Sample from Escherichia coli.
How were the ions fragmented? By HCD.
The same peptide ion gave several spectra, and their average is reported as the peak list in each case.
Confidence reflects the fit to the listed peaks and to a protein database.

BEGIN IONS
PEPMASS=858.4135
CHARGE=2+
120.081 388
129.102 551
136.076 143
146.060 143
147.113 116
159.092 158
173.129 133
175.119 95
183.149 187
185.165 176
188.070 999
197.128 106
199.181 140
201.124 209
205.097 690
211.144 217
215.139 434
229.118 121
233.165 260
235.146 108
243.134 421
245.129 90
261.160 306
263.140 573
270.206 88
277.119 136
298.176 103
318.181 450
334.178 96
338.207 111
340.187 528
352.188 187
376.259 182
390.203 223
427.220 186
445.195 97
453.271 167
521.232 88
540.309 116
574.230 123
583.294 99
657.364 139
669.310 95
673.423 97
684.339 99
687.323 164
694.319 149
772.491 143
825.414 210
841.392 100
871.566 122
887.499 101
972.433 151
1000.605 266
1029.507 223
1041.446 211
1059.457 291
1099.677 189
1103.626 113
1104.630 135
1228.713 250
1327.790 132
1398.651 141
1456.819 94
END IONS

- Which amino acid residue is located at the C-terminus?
  Tryptophan, W.

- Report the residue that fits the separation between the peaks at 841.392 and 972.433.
  Here the gap is 131.041, a match for methionine (M) with its residue mass of 131.040.

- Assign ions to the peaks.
  y1 (205.097), int. PLE (340.187), y2 (318.181), a2 (215.139), b2 (243.134), b10 (1059.457), y9 (1029.507), b10-H2O (1041.446), int. SPLE (427.220), int. PLEI (453.271), b6 (687.323), Imm-W (159.092), b9 (972.433), b13 (1398.651), y5 (657.364), b3-H2O (338.207), int. SPL (298.176), b8 (841.392), int. PGMSPL (583.294), int. LSDE (445.195), b6-H2O (669.310)

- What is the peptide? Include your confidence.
  * EILSDEPGMSPLEIW | 0.99

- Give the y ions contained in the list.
  y1, y2, y5 and y9.